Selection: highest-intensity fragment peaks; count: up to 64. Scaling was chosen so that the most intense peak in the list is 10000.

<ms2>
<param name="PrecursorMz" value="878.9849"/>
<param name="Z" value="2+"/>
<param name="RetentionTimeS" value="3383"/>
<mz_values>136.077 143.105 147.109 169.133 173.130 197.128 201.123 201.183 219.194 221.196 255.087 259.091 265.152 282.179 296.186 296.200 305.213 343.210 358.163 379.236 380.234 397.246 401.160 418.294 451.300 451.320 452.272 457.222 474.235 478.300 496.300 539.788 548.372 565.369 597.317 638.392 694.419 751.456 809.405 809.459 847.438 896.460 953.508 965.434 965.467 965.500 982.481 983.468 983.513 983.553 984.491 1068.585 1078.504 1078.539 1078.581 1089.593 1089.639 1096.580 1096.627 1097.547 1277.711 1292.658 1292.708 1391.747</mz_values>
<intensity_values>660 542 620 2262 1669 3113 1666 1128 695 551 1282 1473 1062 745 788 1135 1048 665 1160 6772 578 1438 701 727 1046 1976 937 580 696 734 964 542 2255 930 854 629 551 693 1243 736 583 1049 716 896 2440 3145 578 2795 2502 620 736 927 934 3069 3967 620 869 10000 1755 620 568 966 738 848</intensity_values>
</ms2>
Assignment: (+304.21)-FIEDSSIPVVTVF
Estimated confidence: 99%
Other candidates: n/a
Mods: an iTRAQ 8-plex tag on the N-terminus
Formula: C76[13C]7H129N16[15N]O24
Calculated mass: 1755.9602 Da
Mass error: -2.8 ppm
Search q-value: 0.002
Protein: Protein disulfide-isomerase (Ahy_A07g033739, A0A445C9Y8)
Position in protein: 241-253
Termini: one end was not made by the enzyme
Assigned peaks: y2+ at 265.152, cleaved tag at 305.213, int. SIPV at 397.246, b1+ at 452.272, b2+ at 565.369, b3+ at 694.419, b5+ at 896.460, b6-H2O+ at 965.500, b6+ at 983.513, a7+ at 1068.585, b7-H2O+ at 1078.581, b7+ at 1096.580, b9+ at 1292.708, b10+ at 1391.747

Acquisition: The sample was sourced from Arachis hypogaea. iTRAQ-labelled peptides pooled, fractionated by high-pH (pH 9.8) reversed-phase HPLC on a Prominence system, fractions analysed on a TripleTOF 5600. Sample details: run type: fraction series; material: shell; extract: high-pH reversed-phase peptide fraction; itraq channels: mixed treatment conditions. Protease used: trypsin. Tandem mass spectra were obtained on TripleTOF 5600.